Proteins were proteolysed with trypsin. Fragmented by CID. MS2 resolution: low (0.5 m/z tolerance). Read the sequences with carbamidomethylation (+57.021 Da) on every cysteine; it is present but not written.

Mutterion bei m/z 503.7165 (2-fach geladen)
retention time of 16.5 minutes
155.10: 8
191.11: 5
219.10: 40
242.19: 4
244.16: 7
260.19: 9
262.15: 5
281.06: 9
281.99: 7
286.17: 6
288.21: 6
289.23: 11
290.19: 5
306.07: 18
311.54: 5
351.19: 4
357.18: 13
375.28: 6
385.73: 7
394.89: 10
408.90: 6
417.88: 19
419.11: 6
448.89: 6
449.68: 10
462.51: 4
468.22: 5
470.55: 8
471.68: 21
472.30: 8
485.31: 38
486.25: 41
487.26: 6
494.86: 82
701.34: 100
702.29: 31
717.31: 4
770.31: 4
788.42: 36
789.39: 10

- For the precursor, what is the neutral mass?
  1005.418 Da, where the mass equals 2 times (m/z − 1.00728).

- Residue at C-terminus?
  Arginine, written R.

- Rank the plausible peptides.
  M(+15.99)ASPGQEDR (very strong)

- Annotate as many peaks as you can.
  {"701.34": "y6", "494.86": "parent-H2O^2+", "219.10": "b2", "788.42": "y7", "702.29": "y6 iso1", "306.07": "b3", "789.39": "y7 iso1", "394.89": "y7^2+", "375.28": "a4", "288.21": "b3-H2O", "191.11": "a2", "770.31": "y7-H2O", "351.19": "y6^2+", "717.31": "b7"}

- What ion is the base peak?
  The peak at m/z 701.34 is the ion y6, which here means the last 6 residues (PGQEDR), charge 1+.